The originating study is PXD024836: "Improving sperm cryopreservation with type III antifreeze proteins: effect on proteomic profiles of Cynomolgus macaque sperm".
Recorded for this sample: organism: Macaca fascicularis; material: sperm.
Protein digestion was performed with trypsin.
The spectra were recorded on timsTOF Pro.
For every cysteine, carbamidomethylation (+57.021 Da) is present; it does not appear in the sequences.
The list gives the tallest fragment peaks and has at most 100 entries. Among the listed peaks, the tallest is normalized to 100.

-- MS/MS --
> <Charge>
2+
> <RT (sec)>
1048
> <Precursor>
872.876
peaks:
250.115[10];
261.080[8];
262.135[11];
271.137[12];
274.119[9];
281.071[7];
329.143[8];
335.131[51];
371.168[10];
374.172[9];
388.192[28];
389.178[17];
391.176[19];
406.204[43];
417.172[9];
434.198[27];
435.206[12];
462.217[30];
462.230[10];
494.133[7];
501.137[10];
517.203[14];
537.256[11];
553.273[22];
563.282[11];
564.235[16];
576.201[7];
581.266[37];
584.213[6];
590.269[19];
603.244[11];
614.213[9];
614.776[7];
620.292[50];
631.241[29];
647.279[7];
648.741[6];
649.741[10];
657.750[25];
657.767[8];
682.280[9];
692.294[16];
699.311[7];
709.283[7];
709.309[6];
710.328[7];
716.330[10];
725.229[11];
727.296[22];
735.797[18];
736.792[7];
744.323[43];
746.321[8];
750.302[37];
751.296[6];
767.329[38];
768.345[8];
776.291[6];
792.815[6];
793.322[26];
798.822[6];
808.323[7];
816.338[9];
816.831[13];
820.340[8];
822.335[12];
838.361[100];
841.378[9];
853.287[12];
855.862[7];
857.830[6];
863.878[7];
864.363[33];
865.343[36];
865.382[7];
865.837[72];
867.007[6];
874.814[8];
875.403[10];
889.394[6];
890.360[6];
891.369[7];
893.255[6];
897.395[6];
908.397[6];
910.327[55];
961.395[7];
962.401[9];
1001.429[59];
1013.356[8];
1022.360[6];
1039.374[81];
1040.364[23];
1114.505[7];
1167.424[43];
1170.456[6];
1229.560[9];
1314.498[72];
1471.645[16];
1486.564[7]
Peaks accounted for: {"y4": 462.23, "y5 +T": 563.28, "y6 +G": 620.29, "y7 +M[Oxidation]": 767.33, "y8 +A": 838.36, "y9 +Y": 1001.43, "y10 +L": 1114.51, "y11(2+) +N": 614.78, "y13 +EN": 1471.65, "y14(2+) +C": 816.34, "b2 +IC": 274.12, "b4 +EN": 517.20, "b5 +N": 631.24, "b6 +L": 744.32, "y7-17": 750.30, "y8-18": 820.34, "b5-17": 614.21, "b6-17": 727.30, "b7-18": 889.39, "b7-17": 890.36, "b8-17": 961.40, "a6": 716.33, "precursor-18(2+)": 863.88, "precursor-17(2+)": 864.36, "b7-17 M+1": 891.37}
Ranked matches:
- ICENNLYAM[Oxidation]GTSAER [99%]
Theoretical neutral mass: 1743.7556 Da | Bond coverage: 10 of 14 | Neutral mass: 1743.737 Da | Peptide ends: one end was not made by the enzyme